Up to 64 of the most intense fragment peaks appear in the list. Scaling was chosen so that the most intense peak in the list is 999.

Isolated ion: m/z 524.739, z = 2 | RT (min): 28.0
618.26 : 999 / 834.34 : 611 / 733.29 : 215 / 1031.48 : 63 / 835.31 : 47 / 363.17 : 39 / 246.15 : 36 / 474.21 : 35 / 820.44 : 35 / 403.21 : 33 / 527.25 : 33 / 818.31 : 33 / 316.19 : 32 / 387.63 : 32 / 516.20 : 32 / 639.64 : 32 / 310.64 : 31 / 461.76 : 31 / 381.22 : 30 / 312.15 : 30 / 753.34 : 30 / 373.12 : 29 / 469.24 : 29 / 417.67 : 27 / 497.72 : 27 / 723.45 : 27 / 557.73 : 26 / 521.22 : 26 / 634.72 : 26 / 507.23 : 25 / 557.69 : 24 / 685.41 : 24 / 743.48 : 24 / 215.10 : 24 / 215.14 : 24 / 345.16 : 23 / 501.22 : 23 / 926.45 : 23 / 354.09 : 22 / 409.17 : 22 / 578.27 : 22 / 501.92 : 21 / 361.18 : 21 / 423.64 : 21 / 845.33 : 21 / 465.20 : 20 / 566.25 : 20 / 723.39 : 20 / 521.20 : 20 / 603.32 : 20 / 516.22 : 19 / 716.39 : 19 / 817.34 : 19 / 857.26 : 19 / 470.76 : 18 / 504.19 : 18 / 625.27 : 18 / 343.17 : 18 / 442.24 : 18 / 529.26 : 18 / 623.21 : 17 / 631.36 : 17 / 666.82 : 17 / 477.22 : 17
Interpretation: TITDPC[+57.0215]DAR [very strong]
Modifications: carbamidomethylation on C6; Molecular formula: C41H69N13O17S; Intensity explained: 60%; Bond coverage: 6 of 8; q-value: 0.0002; From protein: TonB-dependent outer membrane receptor ChvT (chvT, A0A0H3CCA6); Protein's organism: Caulobacter vibrioides; Observed mass: 1047.463 Da; Specificity: one end was not made by the enzyme; Order not fixed by the main ion series: P5-C6, A8-R9
Annotation:
| m/z | ion |
|---|---|
| 246.15 | y2 |
| 361.18 | y3 |
| 618.26 | y5 |
| 733.29 | y6 |
| 834.34 | y7 |
| 417.67 | y7²⁺ |
| 474.21 | y8²⁺ |
| 215.14 | b2 |
| 316.19 | b3 |
| 343.17 | y3-H2O |
| 504.19 | y4-NH3 |

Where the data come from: organism=Caulobacter vibrioides NA1000. Experimental condition: strain: NA1000; material: whole cells. The proteins underwent trypsin digestion. Recorded on timsTOF Pro.